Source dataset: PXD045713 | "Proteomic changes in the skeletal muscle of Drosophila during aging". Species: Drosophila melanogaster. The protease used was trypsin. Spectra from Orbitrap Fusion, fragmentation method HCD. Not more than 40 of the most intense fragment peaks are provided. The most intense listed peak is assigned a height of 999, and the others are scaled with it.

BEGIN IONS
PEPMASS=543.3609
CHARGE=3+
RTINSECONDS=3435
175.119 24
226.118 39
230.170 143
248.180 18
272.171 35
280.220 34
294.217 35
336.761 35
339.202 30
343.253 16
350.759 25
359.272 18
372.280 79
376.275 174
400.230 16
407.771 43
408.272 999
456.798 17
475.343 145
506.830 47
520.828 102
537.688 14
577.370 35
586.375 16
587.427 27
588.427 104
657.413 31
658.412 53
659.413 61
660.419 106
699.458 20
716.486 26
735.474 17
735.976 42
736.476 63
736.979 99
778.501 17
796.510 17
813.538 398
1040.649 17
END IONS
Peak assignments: 376.28 y1, 475.34 y2, 588.43 y3, 716.49 y4, 813.54 y5, 587.43 b1, 294.22 b1^2, 350.76 b2^2, 408.27 b3^2, 456.80 b4^2, 1040.65 b5, 520.83 b5^2, 577.37 b6^2, 699.46 y4-NH3, 796.51 y5-NH3, 537.69 parent-NH3^3, 226.12 internal PQ, 339.20 internal PQI, 230.17 cleaved tag
Best match: (tmt)-K(tmt)LDPQIVK(tmt)
Probability correct: 0.99
PTMs: a TMT 6/10/11-plex tag on the N-terminus, a TMT 6/10/11-plex tag on K1 and a TMT 6/10/11-plex tag on K8
Error: -2.0 ppm
Intensity explained: 73%
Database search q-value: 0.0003
Protein: Large ribosomal subunit protein mL40 (mRpL40, Q9VGP7)
Residues: 43-50
Neutral mass: 1627.061 Da
Order not shown by the fragments: none